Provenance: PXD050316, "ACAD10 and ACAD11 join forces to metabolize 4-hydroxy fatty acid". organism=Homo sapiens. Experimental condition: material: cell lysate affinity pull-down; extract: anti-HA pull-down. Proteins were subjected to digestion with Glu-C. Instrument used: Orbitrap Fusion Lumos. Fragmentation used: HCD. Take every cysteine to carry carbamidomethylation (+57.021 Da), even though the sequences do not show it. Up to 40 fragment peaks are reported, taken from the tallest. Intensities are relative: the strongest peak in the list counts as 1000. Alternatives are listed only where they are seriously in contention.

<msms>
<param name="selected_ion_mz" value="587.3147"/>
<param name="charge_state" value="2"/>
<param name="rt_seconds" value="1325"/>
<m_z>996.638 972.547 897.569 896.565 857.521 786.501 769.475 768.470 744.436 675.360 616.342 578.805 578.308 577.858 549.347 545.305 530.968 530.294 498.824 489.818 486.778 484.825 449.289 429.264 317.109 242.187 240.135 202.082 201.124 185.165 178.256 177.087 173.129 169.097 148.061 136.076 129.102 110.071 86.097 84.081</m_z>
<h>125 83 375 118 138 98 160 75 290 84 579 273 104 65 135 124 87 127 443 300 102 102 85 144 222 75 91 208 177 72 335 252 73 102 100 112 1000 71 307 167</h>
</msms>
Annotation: immonium K-17 84.081, immonium L/I 86.097, y1 148.061, b2 202.082, b3 317.109, y7^2 429.264, y8^2 486.778, y9^2 530.294, y4 545.305, precursor-18^2 578.308, precursor-17^2 578.805, y5 616.342, y6 744.436, y7 857.521, y8 972.547
What it could be:
1. NSDLKAQLRE, 99%
Error: -0.1 ppm
Matched intensity: 39%
Backbone bonds with an ion: 7 of 9
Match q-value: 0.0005
Protein's organism: Homo sapiens
Cleavage: one end was not made by the enzyme
Order not fixed by the main ion series: Q7-R9